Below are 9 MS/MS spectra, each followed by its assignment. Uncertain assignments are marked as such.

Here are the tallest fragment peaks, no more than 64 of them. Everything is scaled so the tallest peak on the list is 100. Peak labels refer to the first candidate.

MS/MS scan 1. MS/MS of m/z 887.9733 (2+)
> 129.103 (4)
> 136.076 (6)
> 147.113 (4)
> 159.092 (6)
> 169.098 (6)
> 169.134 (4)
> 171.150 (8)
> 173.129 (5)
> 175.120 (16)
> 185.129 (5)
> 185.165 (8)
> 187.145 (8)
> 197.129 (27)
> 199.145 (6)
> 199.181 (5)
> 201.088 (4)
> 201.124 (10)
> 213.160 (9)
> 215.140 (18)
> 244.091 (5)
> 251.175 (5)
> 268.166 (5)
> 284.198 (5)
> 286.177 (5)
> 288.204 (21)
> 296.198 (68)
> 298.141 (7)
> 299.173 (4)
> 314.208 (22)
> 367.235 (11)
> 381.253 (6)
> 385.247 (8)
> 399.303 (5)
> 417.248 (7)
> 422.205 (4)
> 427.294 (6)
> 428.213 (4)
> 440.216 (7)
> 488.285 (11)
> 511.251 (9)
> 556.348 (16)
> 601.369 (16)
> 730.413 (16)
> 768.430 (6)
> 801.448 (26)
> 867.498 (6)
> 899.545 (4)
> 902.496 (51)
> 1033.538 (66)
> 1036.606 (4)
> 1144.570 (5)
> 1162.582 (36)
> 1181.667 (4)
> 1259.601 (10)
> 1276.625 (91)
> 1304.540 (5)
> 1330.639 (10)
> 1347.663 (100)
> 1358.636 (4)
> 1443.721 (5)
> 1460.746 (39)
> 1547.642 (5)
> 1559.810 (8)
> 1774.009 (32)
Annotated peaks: 175.12 = y1; 288.20 = y2; 417.25 = y3; 488.29 = y4; 601.37 = y5; 730.41 = y6; 801.45 = y7; 902.50 = y8; 1033.54 = y9; 1162.58 = y10; 1276.63 = y11; 1347.66 = y12; 1460.75 = y13; 1559.81 = y14; 215.14 = b2; 314.21 = b3; 427.29 = b4; 1144.57 = y10-H2O; 1259.60 = y11-NH3; 1330.64 = y12-NH3; 1443.72 = y13-NH3; 197.13 = b2-H2O; 296.20 = b3-H2O; 187.15 = a2; 173.13 = int. TV-CO; 185.13 = int. LA; 185.17 = int. VL-CO; 201.09 = int. AE; 201.12 = int. TV; 213.16 = int. VL; 244.09 = int. NE; 284.20 = int. VLA; 299.17 = int. LAN; 385.25 = int. TVLA; 428.21 = int. LANE
Best match: LTVLANEMTAELAELR as its M+1 isotope, probability 99%
Modifications: none
Elemental formula: C76H132N20O26S
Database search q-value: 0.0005
Protein match: Cellulose-binding protein (SRIMR7_24525, A0ABY3Z595)
Neutral mass: 1773.932 Da (M+1 peak)

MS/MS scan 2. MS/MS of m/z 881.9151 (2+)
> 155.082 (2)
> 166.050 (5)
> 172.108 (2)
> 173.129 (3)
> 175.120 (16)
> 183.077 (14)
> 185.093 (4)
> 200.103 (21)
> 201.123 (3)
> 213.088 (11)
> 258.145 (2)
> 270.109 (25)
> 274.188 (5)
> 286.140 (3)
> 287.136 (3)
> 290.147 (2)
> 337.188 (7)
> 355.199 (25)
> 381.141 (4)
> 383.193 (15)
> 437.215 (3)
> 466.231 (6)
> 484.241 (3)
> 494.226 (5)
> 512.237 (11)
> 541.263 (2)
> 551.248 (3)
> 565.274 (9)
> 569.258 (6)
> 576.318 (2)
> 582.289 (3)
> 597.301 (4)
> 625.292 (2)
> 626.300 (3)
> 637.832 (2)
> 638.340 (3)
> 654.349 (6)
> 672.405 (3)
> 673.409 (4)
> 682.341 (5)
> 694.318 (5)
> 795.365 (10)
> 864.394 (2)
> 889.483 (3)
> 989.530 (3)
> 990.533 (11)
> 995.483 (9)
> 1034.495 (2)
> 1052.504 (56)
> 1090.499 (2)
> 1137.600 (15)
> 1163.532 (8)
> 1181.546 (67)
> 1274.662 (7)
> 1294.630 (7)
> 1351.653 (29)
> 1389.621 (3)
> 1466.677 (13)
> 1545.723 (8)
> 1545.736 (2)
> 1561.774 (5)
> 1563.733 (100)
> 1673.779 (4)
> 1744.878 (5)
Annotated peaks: 175.12 = y1; 290.15 = y2; 437.22 = y3; 565.27 = y4; 694.32 = y5; 795.37 = y6; 995.48 = y8; 1052.50 = y9; 1181.55 = y10; 1294.63 = y11; 1351.65 = y12; 1466.68 = y13; 1563.73 = y14; 200.10 = b2; 582.29 = b6; 1034.50 = y9-H2O; 1163.53 = y10-H2O; 1545.72 = y14-H2O; 1673.78 = y15-H2O; 183.08 = b2-NH3; 172.11 = a2; 173.13 = int. IS-CO; 185.09 = int. PD-CO; 201.12 = int. IS; 213.09 = int. PD; 258.15 = int. GIS; 270.11 = int. PDG; 286.14 = int. DGI; 383.19 = int. PDGI; 512.24 = int. PDGIE; 569.26 = int. PDGIEG
Best match: AQPDGIEGISTEQFDR, probability 99%
Modifications: none
Elemental formula: C74H115N21O29
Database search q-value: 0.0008
Protein match: Oxidoreductase YghA (yghA, A0ABY3ZC41)
Neutral mass: 1761.816 Da
Peptide ends: one end was not made by the enzyme

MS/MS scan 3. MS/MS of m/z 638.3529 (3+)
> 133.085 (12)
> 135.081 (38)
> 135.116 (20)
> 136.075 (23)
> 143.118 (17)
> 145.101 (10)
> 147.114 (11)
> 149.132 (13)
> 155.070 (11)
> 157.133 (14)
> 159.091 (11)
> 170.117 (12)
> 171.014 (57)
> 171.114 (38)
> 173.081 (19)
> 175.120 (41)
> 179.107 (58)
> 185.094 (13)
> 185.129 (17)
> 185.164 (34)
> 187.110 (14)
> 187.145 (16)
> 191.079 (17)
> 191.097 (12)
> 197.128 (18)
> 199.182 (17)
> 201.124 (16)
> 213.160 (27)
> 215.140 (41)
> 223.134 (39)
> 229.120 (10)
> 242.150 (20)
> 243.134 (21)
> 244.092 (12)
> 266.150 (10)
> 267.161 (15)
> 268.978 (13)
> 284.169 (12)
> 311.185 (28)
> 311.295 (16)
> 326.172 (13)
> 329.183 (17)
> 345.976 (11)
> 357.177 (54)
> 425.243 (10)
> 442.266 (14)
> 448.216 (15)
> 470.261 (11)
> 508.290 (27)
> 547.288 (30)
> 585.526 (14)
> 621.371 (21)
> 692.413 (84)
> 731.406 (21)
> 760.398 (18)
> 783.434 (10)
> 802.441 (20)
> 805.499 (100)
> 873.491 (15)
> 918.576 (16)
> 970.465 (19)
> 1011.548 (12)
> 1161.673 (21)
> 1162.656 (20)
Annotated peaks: 175.12 = y1; 448.22 = y4; 547.29 = y5; 731.41 = y7; 802.44 = y8; 783.43 = b7; 1011.55 = b9
Best match: SKPDELLVEVAALVESGR as its M+1 isotope, probability 75%
Neutral mass: 1912.037 Da (M+1 peak)

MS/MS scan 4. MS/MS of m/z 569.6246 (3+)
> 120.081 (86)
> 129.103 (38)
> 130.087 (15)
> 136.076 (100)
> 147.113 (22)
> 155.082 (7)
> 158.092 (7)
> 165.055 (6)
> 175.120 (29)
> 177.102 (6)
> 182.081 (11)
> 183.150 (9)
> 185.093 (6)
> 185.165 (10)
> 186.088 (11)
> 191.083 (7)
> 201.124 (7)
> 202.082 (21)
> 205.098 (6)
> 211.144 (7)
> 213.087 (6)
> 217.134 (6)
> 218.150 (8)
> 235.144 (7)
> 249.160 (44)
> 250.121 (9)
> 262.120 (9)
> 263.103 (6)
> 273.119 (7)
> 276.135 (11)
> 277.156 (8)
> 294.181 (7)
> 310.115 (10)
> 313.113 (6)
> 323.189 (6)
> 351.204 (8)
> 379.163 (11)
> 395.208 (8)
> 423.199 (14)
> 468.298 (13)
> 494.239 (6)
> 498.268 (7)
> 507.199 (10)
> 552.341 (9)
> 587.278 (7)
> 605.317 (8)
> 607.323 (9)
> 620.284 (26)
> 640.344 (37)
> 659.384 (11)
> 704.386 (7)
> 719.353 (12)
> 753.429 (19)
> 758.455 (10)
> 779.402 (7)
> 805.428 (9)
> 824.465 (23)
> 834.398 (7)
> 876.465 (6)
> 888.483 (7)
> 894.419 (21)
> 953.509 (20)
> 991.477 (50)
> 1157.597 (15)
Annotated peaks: 147.11 = y1; 218.15 = y2; 468.30 = y4; 640.34 = y6; 753.43 = y7; 824.47 = y8; 953.51 = y9; 1157.60 = y11; 277.16 = b2; 129.10 = y1-H2O; 130.09 = y1-NH3; 201.12 = y2-NH3; 249.16 = a2; 158.09 = int. NA-CO; 177.10 = int. GF-CO; 186.09 = int. NA; 202.08 = int. SN; 205.10 = int. GF; 273.12 = int. SNA; 276.14 = int. AGF; 310.12 = int. GDH; 423.20 = int. LGDH; 120.08 = immonium F; 136.08 = immonium Y
Best match: LYSNAGFEALGDHIAK as its M+1 isotope, probability 99%
Modifications: none
Elemental formula: C77H116N20O24
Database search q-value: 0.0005
Protein match: Penicillin-binding protein 4 (pbpE1, A0ABY3Z6U0)
Neutral mass: 1705.852 Da (M+1 peak)

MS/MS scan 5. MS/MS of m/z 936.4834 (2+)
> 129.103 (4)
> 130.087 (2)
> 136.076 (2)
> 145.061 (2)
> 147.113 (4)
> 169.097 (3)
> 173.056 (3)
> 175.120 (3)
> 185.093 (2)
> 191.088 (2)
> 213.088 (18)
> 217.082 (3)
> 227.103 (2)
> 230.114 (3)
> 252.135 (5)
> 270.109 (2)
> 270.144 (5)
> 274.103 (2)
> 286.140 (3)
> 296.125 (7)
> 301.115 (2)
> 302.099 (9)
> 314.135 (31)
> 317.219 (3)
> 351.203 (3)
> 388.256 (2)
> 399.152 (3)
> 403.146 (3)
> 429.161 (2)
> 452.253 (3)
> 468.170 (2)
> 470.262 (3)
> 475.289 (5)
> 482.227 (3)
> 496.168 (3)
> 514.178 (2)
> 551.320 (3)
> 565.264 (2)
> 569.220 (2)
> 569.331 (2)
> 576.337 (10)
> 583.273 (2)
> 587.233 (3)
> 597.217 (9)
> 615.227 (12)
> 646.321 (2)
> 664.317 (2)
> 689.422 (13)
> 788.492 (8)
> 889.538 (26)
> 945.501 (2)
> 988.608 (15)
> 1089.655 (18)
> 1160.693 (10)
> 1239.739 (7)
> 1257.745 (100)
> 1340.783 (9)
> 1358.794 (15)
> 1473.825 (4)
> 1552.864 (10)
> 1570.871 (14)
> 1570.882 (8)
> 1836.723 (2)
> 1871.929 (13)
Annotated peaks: 147.11 = y1; 317.22 = y3; 388.26 = y4; 475.29 = y5; 576.34 = y6; 689.42 = y7; 788.49 = y8; 889.54 = y9; 988.61 = y10; 1089.66 = y11; 1160.69 = y12; 1257.75 = y13; 1358.79 = y14; 1473.83 = y15; 1570.87 = y16; 173.06 = b2; 302.10 = b3; 399.15 = b4; 514.18 = b5; 615.23 = b6; 129.10 = y1-H2O; 130.09 = y1-NH3; 1239.74 = y13-H2O; 1340.78 = y14-H2O; 1552.86 = y16-H2O; 496.17 = b5-H2O; 597.22 = b6-H2O; 145.06 = a2; 274.10 = a3; 587.23 = a6; 169.10 = int. PA; 185.09 = int. PD-CO; 213.09 = int. PD; 217.08 = int. DT; 227.10 = int. EP; 252.14 = int. TPA-H2O; 270.14 = int. TPA; 296.13 = int. PDT-H2O; 314.14 = int. PDT; 470.26 = int. PATVT; 482.23 = int. PDTPA; 569.33 = int. PATVTV; 583.27 = int. PDTPAT
Best match: N[+0.9840]GEPDTPATVTVITSAGIK, probability 98%
Modifications: deamidation on N1
Elemental formula: C80H134N20O31
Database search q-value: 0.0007
Protein match: Cupin domain protein (SRIMR7_40195, A0ABY3ZIZ9)
Neutral mass: 1870.952 Da

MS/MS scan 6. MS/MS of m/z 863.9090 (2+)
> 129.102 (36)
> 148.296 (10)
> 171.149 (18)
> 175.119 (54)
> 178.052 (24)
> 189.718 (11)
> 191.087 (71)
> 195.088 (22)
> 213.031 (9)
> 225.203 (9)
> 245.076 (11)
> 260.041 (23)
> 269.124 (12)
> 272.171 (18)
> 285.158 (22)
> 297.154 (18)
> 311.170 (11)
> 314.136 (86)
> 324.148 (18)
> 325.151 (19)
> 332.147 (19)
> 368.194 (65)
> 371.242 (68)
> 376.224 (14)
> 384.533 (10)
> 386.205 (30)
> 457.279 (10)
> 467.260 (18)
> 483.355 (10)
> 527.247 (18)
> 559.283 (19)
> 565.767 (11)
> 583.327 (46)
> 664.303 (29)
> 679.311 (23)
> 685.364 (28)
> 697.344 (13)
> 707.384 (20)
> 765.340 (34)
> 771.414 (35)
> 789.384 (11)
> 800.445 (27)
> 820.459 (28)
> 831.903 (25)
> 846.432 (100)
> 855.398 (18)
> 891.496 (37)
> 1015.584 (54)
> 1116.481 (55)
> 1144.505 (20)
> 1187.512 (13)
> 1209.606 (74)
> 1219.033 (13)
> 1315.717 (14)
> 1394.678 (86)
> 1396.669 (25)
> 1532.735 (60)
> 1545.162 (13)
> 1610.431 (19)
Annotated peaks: 175.12 = y1; 272.17 = y2; 371.24 = y3; 583.33 = y5; 697.34 = y12++; 195.09 = b2; 332.15 = b3; 314.14 = b3-H2O
Best match: GHHWGMEAVHPDVPR as its M+2 isotope, probability 45%
Neutral mass: 1725.803 Da (M+2 peak)

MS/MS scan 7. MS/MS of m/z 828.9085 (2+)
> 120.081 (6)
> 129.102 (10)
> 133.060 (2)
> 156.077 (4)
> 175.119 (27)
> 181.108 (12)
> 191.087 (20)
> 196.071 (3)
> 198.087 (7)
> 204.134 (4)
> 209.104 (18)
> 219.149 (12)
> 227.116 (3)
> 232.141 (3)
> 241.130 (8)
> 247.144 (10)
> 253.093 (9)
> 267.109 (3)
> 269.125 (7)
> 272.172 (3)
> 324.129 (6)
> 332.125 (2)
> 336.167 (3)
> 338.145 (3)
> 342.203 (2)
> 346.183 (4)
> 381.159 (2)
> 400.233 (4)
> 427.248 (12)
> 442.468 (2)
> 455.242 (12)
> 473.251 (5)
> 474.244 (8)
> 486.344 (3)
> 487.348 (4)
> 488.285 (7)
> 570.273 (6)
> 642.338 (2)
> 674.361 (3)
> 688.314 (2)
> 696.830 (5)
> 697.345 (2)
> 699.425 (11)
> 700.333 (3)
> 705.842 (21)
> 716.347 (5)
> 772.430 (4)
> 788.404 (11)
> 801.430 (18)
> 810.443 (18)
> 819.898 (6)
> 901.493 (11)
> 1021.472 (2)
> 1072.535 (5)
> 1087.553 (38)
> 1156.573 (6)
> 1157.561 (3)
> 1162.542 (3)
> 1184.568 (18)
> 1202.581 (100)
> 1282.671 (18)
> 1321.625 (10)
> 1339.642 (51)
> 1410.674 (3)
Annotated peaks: 175.12 = y1; 346.18 = y3; 474.24 = y4; 674.36 = y6; 788.40 = y7; 901.49 = y8; 1087.55 = y10; 1202.58 = y11; 1339.64 = y12; 1410.67 = y13; 705.84 = y13++; 247.14 = b2; 455.24 = b4; 570.27 = b5; 1184.57 = y11-H2O; 1321.63 = y12-H2O; 696.83 = y13-H2O++; 219.15 = a2; 427.25 = a4; 181.11 = int. AH-CO; 209.10 = int. AH; 253.09 = int. HN[+0.9840]; 324.13 = int. AHN[+0.9840]; 120.08 = immonium F
Best match: FVAHN[+0.9840]GEINTVQGNR, probability 99%
Modifications: deamidation on N5
Elemental formula: C70H109N23O24
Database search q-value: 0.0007
Protein match: Glutamate synthase (NADPH) large chain (gltB1, A0ABY3ZAX9)
Neutral mass: 1655.802 Da

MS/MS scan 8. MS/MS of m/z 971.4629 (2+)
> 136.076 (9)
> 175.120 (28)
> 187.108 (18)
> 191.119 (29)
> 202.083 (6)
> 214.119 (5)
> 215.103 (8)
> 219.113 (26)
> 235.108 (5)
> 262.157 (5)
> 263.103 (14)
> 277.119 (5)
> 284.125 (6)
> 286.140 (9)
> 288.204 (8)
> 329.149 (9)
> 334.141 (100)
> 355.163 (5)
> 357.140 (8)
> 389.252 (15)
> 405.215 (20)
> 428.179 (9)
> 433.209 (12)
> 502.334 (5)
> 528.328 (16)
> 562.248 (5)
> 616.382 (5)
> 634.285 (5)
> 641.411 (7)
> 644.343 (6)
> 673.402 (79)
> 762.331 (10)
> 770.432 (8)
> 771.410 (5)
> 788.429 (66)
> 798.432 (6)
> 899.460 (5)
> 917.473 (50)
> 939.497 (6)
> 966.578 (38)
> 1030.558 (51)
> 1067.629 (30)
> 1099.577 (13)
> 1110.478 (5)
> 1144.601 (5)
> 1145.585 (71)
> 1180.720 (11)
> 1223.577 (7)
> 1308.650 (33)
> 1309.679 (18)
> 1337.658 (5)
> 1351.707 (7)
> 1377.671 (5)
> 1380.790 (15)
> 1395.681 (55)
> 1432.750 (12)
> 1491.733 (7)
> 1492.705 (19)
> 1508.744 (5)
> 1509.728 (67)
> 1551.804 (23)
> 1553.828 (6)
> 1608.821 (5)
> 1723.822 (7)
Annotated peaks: 175.12 = y1; 288.20 = y2; 389.25 = y3; 502.33 = y4; 616.38 = y5; 673.40 = y6; 788.43 = y7; 917.47 = y8; 1030.56 = y9; 1145.59 = y10; 1308.65 = y11; 1395.68 = y12; 1509.73 = y13; 1723.82 = y15; 219.11 = b2; 334.14 = b3; 433.21 = b4; 634.29 = b6; 771.41 = y7-NH3; 899.46 = y8-H2O; 1377.67 = y12-H2O; 1492.71 = y13-NH3; 191.12 = a2; 405.22 = a4; 187.11 = int. DV-CO; 202.08 = int. NS; 214.12 = int. VN; 215.10 = int. DV; 235.11 = int. FD-CO; 263.10 = int. FD; 329.15 = int. DVN; 136.08 = immonium Y
Best match: AFDVNSYDLEN[+0.9840]GNLTIR, probability 99%
Modifications: deamidation on N11
Elemental formula: C84H128N22O31
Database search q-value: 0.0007
Protein match: Ser or Arg-related nuclear matrix protein (SRIMR7_12400, A0ABY3YZN4)
Neutral mass: 1940.911 Da

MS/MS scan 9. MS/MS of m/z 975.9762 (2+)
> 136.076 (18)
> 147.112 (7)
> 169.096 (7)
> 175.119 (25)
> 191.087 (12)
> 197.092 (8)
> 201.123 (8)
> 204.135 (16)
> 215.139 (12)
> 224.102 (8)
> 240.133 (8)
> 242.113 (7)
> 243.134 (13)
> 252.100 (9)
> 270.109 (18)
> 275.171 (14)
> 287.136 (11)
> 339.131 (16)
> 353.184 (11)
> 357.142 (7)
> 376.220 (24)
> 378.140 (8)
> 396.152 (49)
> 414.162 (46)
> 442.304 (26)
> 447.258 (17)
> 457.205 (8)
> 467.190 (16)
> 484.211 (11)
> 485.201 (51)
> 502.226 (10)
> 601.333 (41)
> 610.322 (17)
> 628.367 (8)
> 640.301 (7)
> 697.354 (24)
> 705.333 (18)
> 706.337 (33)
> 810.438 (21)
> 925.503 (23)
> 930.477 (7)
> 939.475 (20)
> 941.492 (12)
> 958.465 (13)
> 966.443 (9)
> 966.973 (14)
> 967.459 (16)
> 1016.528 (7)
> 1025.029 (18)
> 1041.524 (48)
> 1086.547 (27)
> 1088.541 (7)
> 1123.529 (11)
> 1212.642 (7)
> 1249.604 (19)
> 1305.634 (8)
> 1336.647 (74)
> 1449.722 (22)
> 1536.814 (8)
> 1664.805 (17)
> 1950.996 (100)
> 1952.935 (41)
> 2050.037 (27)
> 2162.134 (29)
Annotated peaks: 147.11 = y1; 204.14 = y2; 275.17 = y3; 376.22 = y4; 447.26 = y5; 610.32 = y6; 697.35 = y7; 810.44 = y8; 939.48 = y9; 1086.55 = y10; 1249.60 = y11; 1336.65 = y12; 1449.72 = y13; 1664.81 = y16; 287.14 = b2; 502.23 = b5; 270.11 = b2-NH3; 357.14 = b3-NH3; 414.16 = b4-NH3; 484.21 = b5-H2O; 485.20 = b5-NH3; 966.97 = parent-H2O++; 967.46 = parent-NH3++; 201.12 = int. IS; 215.14 = int. EL-CO; 243.13 = int. EL; 136.08 = immonium Y
Best match: [+57.0215]-QTSGAISYFELSYATAGK, probability 40%
Neutral mass: 1949.938 Da

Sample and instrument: Organism of origin: Streptomyces rimosus subsp. rimosus. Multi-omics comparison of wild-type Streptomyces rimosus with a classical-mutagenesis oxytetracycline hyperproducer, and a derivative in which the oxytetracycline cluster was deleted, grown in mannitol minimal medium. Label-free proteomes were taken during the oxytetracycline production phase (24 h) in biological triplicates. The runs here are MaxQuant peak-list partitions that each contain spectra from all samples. Proteins were digested with trypsin. Instrument of acquisition: Q Exactive HF. Multiply charged fragments may be listed at their singly charged m/z, since the data were charge-deconvoluted.